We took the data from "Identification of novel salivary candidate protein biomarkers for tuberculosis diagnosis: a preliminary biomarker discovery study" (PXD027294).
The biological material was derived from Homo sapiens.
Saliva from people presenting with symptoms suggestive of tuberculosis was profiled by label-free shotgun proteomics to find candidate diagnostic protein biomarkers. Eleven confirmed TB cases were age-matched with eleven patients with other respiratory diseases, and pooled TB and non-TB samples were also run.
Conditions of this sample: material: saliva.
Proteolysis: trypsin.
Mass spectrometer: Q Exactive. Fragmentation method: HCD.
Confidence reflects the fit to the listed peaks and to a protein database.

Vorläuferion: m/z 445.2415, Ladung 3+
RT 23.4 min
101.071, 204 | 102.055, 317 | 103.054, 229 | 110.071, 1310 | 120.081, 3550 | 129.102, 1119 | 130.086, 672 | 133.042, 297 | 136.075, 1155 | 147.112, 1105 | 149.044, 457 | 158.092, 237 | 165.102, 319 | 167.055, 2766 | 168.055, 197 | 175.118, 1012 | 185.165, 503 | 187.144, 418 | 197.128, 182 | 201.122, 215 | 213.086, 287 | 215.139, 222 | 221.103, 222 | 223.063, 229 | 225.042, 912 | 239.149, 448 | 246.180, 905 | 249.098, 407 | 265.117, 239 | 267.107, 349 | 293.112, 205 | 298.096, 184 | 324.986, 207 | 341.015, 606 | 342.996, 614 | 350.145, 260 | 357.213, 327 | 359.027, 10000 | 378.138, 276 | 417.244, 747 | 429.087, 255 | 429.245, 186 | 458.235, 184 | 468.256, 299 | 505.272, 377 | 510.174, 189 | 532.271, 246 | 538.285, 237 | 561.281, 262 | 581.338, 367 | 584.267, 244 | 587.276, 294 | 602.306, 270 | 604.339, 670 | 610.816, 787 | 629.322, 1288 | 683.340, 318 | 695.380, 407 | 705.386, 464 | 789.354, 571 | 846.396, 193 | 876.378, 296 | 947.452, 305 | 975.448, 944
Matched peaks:
147.11	y1
246.18	y2
538.29	y4
561.28	y9++
610.82	y10++
581.34	b5
695.38	b6
129.10	y1-H2O
130.09	y1-NH3
357.21	y3-H2O
947.45	y8-H2O
602.31	y10-NH3++
185.17	a2
102.06	immonium E
136.08	immonium Y
Peptide: IVRPDNTYEVK (confidence 99%)
Modified residues: none
Formula: C59H96N16O19
Mass error: -0.8 ppm
Share of listed intensity explained: 20%
Bond coverage: 7 of 10
From protein: Calreticulin (CALR, P27797)
Protein positions: 175-185
Taxon: Homo sapiens
Measured neutral mass: 1332.703 Da
Cleavage: one end was not made by the enzyme
Stretches of unproven order: R3-D5, Y8-E9